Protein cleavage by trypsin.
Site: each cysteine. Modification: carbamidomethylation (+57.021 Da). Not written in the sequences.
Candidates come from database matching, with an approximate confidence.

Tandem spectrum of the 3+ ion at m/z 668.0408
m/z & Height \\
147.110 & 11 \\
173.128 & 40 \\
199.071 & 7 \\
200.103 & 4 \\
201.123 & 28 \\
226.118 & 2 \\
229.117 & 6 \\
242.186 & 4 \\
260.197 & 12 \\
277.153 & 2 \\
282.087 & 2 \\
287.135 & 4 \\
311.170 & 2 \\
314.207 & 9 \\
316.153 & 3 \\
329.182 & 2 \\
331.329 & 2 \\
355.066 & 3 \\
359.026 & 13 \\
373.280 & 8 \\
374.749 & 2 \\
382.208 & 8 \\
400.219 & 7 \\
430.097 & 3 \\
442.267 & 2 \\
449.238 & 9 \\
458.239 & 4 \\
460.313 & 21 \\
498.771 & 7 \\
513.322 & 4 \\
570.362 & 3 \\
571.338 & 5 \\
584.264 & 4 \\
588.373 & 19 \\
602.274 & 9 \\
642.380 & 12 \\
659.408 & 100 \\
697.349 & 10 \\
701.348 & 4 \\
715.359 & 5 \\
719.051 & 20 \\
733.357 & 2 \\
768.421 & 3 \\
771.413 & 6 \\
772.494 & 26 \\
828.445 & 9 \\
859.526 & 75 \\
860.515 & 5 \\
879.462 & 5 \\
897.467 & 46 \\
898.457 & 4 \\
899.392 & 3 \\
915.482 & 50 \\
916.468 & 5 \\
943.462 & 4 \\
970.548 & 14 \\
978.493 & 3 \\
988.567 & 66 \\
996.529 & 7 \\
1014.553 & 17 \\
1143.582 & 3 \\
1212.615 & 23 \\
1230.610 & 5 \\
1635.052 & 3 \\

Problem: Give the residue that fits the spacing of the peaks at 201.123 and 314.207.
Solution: Observed difference: 113.084. Matching residue: leucine or isoleucine (L/I). Residue mass: 113.084.

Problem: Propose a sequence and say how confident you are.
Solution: SLLKAEEGSVESIAQSLLK
Est. probability: 99%

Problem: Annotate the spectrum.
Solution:
- 147.110: y1
- 173.128: a2
- 200.103: internal AQ
- 201.123: b2
- 229.117: internal VE
- 242.186: y2-H2O
- 260.197: y2
- 287.135: internal AQS
- 311.170: internal KAE-H2O
- 314.207: b3
- 316.153: internal SVE
- 329.182: internal KAE
- 373.280: y3
- 400.219: internal SIAQ
- 442.267: internal LKAE
- 449.238: b9-H2O^2+
- 458.239: b9^2+
- 460.313: y4
- 498.771: b10-H2O^2+
- 570.362: y5-H2O
- 571.338: y5-NH3
- 588.373: y5
- 642.380: b6
- 659.408: y6
- 771.413: b7
- 772.494: y7
- 828.445: b8
- 859.526: y8
- 897.467: b9-H2O
- 898.457: b9-NH3
- 915.482: b9
- 970.548: y9-H2O
- 988.567: y9
- 996.529: b10-H2O
- 1014.553: b10
- 1143.582: b11
- 1212.615: b12-H2O
- 1230.610: b12

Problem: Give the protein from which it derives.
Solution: Mannose-6-phosphate isomerase (SMACR_09165, A0A8S8ZWY9), residues 190 to 208.